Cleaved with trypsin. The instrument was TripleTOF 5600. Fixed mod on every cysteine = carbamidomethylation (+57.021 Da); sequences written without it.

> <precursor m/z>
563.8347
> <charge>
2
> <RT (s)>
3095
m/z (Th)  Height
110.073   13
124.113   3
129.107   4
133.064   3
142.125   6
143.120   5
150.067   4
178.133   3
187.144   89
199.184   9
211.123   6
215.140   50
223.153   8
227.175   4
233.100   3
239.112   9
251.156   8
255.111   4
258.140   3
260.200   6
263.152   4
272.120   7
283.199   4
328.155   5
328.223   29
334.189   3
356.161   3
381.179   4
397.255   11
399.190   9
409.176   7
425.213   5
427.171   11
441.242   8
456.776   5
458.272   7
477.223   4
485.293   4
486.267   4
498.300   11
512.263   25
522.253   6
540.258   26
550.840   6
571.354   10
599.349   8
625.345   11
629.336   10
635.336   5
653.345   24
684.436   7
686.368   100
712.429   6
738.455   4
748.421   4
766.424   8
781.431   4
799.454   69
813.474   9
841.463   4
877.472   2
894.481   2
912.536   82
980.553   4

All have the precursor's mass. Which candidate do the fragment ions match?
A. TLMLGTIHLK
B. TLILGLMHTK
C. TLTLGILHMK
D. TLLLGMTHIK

D, peptide TLLLGMTHIK. Matching b and y ions: 6 for A, 8 for B, 4 for C and 11 for D.

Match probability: 99%
Peak assignments: 110.073 is H immonium; 187.144 is a2; 215.140 is b2; 227.175 is LL internal; 239.112 is TH internal; 260.200 is y2; 328.223 is b3; 397.255 is y3; 456.776 is y8++; 498.300 is y4; 629.336 is y5; 686.368 is y6; 781.431 is y7-H2O; 799.454 is y7; 912.536 is y8; 980.553 is b9